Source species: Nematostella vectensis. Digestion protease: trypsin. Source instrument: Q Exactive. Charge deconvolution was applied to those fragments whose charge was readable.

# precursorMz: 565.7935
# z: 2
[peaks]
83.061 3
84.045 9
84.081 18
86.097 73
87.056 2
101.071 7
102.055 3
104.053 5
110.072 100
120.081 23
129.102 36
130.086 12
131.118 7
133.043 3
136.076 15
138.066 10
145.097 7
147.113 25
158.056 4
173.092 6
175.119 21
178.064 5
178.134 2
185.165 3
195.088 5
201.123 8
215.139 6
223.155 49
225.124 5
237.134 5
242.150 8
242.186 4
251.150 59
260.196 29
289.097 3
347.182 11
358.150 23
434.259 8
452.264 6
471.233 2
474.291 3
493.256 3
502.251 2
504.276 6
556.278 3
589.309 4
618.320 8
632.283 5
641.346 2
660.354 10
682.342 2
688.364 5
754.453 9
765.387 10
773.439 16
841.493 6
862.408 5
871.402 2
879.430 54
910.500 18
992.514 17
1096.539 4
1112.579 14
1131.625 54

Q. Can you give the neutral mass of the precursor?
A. 1129.572 Da, where the mass equals 2 times (m/z − 1.00728).

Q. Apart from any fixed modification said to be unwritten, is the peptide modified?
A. No, none.

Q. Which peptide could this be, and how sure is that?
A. YGHIADVDLK - 95%

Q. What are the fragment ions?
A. 147.113 [y(1)] | 260.196 [y(2)] | 474.291 [y(4)] | 660.354 [y(6)] | 773.439 [y(7)] | 910.500 [y(8)] | 358.150 [b(3)] | 471.233 [b(4)] | 871.402 [b(8)] | 129.102 [y(1)-H2O] | 130.086 [y(1)-NH3] | 242.186 [y(2)-H2O] | 84.081 [imm. K-NH3] | 86.097 [imm. L/I] | 110.072 [imm. H] | 136.076 [imm. Y]

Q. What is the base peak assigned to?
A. Peak at m/z 110.072, assigned imm. H: the immonium ion of histidine.